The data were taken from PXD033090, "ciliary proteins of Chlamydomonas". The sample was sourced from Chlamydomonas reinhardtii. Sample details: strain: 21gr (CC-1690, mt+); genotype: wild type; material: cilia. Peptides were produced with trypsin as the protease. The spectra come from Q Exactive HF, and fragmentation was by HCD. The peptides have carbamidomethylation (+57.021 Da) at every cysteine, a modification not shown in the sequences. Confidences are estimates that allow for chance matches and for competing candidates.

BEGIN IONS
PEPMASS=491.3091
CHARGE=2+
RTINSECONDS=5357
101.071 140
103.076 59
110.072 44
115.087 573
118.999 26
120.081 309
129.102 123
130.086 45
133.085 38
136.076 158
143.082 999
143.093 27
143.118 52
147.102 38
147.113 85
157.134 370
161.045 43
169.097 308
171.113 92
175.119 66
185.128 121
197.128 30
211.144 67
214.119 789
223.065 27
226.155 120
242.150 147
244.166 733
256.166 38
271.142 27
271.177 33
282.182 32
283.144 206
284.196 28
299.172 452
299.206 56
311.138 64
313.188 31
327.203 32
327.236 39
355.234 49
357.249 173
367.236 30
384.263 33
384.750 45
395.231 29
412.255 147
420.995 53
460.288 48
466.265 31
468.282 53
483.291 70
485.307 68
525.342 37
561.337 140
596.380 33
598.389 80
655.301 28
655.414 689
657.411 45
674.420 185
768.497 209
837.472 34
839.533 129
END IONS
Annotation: 143.082 = b2+, 214.119 = b3+, 244.166 = y2+, 655.414 = y6+, 115.087 = a2+, 299.172 = int(GLQ), 157.134 = int(AL-CO), 768.497 = y7+, 357.249 = y3+, 412.255 = int(LGLQ), 242.150 = int(LQ), 101.071 = imm Q, 839.533 = y8+, 129.102 = y1-H2O+, 185.128 = int(AL), 226.155 = y2-H2O+, 171.113 = int(LG), 147.113 = y1+, 598.389 = y5+, 485.307 = y4+, 211.144 = int(LP), 299.206 = a4+, 468.282 = y4-NH3+, 143.118 = int(LG-CO), 355.234 = int(LQL), 384.750 = y7++, 130.086 = y1-NH3+, 256.166 = int(AAL), 327.203 = b4+, 313.188 = int(AALG), 284.196 = int(LGL)
Likeliest peptide: AAALGLQLPK - 99%
Modified residues: none; Elemental formula: C45H80N12O12; Bonds covered: 8 of 9; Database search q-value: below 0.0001; Precursor neutral mass: 980.604 Da; Order taken from the database: none